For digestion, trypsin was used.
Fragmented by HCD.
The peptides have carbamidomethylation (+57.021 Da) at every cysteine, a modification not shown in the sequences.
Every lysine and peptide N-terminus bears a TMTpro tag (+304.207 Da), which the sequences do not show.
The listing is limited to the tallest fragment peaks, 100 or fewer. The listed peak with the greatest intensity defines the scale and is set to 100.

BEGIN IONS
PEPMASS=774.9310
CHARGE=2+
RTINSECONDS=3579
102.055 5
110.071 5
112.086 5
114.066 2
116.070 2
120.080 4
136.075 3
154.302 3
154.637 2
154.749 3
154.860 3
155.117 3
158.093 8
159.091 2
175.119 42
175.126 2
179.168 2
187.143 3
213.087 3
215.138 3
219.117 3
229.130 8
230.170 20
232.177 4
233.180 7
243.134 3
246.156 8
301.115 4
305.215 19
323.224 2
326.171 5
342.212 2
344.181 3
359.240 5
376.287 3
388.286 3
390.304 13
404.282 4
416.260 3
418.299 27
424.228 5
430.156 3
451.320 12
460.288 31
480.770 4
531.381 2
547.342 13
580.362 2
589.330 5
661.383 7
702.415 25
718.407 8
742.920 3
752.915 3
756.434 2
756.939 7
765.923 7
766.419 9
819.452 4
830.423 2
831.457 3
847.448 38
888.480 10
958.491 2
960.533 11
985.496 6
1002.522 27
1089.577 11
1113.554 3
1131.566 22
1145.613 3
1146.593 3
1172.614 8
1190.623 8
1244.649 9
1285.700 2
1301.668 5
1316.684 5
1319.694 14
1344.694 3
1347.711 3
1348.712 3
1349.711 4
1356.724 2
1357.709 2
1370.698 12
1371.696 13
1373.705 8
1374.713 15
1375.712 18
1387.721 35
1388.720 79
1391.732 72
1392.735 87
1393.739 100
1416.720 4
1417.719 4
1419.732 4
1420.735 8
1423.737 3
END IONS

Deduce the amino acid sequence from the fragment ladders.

For precursor m/z 774.9310 and charge 2+: neutral mass 1547.847 Da.

Series: y; read from: C-terminus; start: water plus a proton (19.018):
y1 175.119: +156.101 = R
y2 246.156: +71.037 = A
y3 359.240: +113.084 = L/I
y4 460.288: +101.048 = T
y5 589.330: +129.042 = E
y6 702.415: +113.085 = L/I
y7 831.457: +129.042 = E
y8 888.480: +57.023 = G
y9 1002.522: +114.042 = N
y10 1131.566: +129.044 = E
MH+ - last y ion: 417.29 = L/I with the terminal +304.21

b series (read from the N-terminus; start 1.007, a proton):
b1 418.299: +417.292 = L/I with the terminal +304.21
b2 547.342: +129.043 = E
b3 661.383: +114.041 = N
b4 718.407: +57.024 = G
b5 847.448: +129.041 = E
b6 960.533: +113.085 = L/I
b7 1089.577: +129.044 = E
b8 1190.623: +101.046 = T
Delta (MH+ - H2O - last b): 340.22 = a gap, left open

Sequence matched: LENGEIETIAR (theoretical mass 1547.848 Da). The mass differences alone cannot distinguish L from I.

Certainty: 99%
Labelled peaks: {"175.119": "y1 +R", "246.156": "y2 +A", "359.240": "y3 +I", "460.288": "y4 +T", "589.330": "y5 +E", "702.415": "y6 +I", "831.457": "y7 +E", "888.480": "y8 +G", "1002.522": "y9 +N", "1131.566": "y10 +E", "418.299": "b1 +L", "547.342": "b2 +E", "661.383": "b3 +N", "718.407": "b4 +G", "847.448": "b5 +E", "960.533": "b6 +I", "1089.577": "b7 +E", "1190.623": "b8 +T", "158.093": "y1-NH3", "229.130": "y2-NH3", "342.212": "y3-NH3", "985.496": "y9-NH3", "1113.554": "y10-H2O", "830.423": "b5-NH3", "1172.614": "b8-H2O", "1285.700": "b9-H2O", "1356.724": "b10-H2O", "1357.709": "b10-NH3", "390.304": "a1", "819.452": "a5", "765.923": "parent-H2O++", "766.419": "parent-NH3++", "301.115": "int ENG", "326.171": "int IET-H2O", "344.181": "int IET", "430.156": "int ENGE", "102.055": "E immonium", "112.086": "R-NH3 immonium", "305.215": "tag ion"}